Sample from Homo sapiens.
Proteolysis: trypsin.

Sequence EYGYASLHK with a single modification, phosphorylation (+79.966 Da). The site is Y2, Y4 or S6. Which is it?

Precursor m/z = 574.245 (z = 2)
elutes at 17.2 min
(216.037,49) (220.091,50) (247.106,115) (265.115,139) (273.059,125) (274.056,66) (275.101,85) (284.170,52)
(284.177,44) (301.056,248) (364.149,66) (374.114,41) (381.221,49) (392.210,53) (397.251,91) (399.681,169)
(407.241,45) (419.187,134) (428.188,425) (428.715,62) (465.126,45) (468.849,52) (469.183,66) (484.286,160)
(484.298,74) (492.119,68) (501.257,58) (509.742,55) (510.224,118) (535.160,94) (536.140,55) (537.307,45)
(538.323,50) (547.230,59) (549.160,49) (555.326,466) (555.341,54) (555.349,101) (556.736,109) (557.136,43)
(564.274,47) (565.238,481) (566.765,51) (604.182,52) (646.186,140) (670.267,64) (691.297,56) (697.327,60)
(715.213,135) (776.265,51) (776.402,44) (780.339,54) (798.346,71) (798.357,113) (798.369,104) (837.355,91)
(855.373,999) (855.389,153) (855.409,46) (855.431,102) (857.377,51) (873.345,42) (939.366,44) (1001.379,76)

There is a fit between y6^2 at 399.681, y7^2 at 428.188 and y7 at 855.373 and Y4, and none between y6^2 at 399.681, y7^2 at 428.188 and y7 at 855.373 and Y2. y4 at 484.286 and y5 at 555.326 will fit Y4 but will not fit S6. Answer: Y4 (EYGY[Phospho]ASLHK).

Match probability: 99%
Identified fragments: {"a2": 265.115, "b2-18": 275.101, "y2": 284.170, "int. GY[Phospho]": 301.056, "y3": 397.251, "y6^2": 399.681, "y7-18^2": 419.187, "y7^2": 428.188, "y4": 484.286, "int. YGY[Phospho]A": 535.160, "y5-18": 537.307, "y5": 555.326, "precursor-18^2": 565.238, "b5-18": 646.186, "y6-18": 780.339, "y6": 798.357, "y7-18": 837.355, "y7": 855.373, "b8": 1001.379}